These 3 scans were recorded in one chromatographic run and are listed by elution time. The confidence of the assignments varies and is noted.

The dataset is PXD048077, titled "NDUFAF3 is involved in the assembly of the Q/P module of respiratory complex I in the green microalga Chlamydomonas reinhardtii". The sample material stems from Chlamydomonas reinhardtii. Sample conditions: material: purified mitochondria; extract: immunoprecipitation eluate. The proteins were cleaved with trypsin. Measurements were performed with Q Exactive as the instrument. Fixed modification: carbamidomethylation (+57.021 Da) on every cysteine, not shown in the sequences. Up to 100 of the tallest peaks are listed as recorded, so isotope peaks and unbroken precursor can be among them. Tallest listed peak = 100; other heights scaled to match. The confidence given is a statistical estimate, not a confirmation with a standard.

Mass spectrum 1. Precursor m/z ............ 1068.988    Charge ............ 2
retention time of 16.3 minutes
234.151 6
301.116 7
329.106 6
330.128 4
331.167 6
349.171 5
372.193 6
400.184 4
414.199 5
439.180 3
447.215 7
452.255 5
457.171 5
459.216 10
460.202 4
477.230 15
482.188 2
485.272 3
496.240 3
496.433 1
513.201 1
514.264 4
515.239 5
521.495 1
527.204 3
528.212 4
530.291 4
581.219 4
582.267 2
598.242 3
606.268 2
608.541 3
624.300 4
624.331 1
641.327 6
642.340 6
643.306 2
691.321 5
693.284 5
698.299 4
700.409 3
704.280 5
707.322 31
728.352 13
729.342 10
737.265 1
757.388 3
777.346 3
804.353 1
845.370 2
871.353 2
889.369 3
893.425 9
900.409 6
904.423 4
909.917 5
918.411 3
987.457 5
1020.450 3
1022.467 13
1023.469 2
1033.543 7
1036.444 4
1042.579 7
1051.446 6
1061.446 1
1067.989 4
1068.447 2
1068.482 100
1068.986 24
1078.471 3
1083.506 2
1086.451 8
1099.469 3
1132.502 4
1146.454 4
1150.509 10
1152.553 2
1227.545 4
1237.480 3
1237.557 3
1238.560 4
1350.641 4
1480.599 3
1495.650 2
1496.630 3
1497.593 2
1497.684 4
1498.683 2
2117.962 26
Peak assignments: no assignments
Plausible peptides: none found
Some peaks fit a peptide that may have been co-isolated: VDNALQSGNSQESVTEQDSK/2 at m/z 1068.48, with y3 349.171, b4 400.184, y4 477.230, b6 641.327, y6 707.322, b7 728.352, y8 893.425, y9 1022.467, y11 1237.557, y14 1495.650

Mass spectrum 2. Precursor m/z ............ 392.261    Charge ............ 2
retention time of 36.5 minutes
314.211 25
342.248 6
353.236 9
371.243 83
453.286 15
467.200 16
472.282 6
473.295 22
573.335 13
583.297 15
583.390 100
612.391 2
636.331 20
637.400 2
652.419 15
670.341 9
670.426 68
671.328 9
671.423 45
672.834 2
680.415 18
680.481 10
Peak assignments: no assignments
Plausible peptides: unknown

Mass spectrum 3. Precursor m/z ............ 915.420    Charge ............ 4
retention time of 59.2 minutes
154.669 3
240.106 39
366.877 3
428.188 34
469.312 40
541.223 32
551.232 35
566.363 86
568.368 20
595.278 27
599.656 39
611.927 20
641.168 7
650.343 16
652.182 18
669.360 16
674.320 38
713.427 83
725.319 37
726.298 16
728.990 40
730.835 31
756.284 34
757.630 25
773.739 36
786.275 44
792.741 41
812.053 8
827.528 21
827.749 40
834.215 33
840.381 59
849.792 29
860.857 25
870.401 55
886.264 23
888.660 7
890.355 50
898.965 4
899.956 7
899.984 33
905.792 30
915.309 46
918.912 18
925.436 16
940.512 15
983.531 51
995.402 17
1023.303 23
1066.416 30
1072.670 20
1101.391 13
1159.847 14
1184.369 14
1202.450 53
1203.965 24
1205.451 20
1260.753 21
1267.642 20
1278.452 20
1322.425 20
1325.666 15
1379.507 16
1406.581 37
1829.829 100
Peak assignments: no assignments
Plausible peptides: unidentified